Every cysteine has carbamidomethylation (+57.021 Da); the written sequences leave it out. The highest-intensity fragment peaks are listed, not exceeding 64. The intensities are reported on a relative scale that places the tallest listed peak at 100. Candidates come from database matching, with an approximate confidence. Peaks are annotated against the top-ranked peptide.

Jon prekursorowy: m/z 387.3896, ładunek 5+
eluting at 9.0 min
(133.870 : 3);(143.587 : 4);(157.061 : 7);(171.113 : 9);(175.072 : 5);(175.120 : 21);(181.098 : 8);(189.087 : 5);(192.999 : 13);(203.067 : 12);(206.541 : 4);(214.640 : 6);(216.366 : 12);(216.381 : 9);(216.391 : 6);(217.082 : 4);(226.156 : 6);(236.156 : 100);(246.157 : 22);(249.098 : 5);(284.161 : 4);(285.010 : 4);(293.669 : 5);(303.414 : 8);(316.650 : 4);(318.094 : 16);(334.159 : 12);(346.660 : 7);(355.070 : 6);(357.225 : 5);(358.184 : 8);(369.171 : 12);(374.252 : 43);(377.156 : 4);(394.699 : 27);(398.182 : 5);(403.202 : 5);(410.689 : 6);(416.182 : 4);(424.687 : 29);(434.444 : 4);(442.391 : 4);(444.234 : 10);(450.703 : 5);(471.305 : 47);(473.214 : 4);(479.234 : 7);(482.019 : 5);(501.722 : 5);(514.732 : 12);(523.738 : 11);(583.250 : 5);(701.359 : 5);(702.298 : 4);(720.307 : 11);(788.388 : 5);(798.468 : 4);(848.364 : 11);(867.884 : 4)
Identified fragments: 175.072 (internal SD-CO), 175.120 (y1), 189.087 (a2), 203.067 (internal SD), 217.082 (b2), 226.156 (internal PK), 236.156 (y4^2+), 246.157 (y2), 293.669 (y5^2+), 318.094 (internal SDD), 357.225 (y3-NH3), 374.252 (y3), 394.699 (y7^2+), 424.687 (b7^2+), 444.234 (y8^2+), 471.305 (y4), 473.214 (b8^2+), 514.732 (b9-H2O^2+), 523.738 (b9^2+), 583.250 (b5), 701.359 (y6), 702.298 (b6-H2O), 720.307 (b6), 788.388 (y7), 848.364 (b7)
Proposed sequence: SEHTQHQPTVSDDPKAR
Confidence: 99%
Precursor error: +1.6 ppm
Matched intensity: 67%
Cleavages seen: 13 of 16
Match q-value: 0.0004
Taxon: Candidatus Nitrospira
Order taken from the database: S1-E2, H3-Q5

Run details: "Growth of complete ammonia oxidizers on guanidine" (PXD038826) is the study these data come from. Sample: Candidatus Nitrospira inopinata. Cells lysed in urea/thiourea, reduced with DTT, alkylated with iodoacetamide, trypsin digested, desalted on C18 ZipTips; nanoLC-MS on Q Exactive HF, Orbitrap MS 350-1550 m/z at 120,000 resolution. Protease for the digest: trypsin. Instrument used: Q Exactive HF. Fragmentation used: HCD.